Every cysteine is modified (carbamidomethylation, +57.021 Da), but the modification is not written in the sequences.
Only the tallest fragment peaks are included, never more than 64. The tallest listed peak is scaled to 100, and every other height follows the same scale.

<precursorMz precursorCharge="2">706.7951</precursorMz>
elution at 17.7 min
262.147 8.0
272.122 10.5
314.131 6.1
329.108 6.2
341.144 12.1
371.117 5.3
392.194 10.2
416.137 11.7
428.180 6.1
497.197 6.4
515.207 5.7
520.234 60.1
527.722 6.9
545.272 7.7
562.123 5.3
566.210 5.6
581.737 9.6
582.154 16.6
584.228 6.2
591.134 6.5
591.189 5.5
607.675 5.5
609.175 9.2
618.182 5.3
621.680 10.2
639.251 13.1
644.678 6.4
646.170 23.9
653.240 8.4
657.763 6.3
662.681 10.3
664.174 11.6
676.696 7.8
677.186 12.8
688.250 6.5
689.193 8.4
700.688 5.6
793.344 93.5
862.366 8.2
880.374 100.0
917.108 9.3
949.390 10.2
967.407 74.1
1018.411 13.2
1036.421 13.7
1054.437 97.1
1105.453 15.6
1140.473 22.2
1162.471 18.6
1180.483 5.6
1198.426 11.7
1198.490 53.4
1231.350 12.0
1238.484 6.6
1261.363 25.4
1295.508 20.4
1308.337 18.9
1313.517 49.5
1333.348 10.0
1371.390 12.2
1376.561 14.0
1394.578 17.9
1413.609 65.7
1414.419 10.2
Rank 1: VDGSSSSSWEESR
Match probability: 99%
Modified residues: none | Formula: C56H85N17O26 | Calculated monoisotopic mass: 1411.5852 Da | Mass error: -6.7 ppm | Explained intensity: 54% | Measured neutral mass: 1411.576 Da | Order taken from the database: S8-W9
Identified fragments: y2 = 262.147; b3 = 272.122; b4-18 = 341.144; b6-18 = 515.207; y4 = 520.234; y9(2+) = 527.722; y6 = 793.344; y7-18 = 862.366; y7 = 880.374; y8-18 = 949.390; y8 = 967.407; y9-18 = 1036.421; y9 = 1054.437; y11-18 = 1180.483; y11 = 1198.490; b12 = 1238.484; y12-18 = 1295.508; y12 = 1313.517

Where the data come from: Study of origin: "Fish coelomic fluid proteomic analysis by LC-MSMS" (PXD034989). The proteins were cleaved with trypsin. The instrument was timsTOF Pro.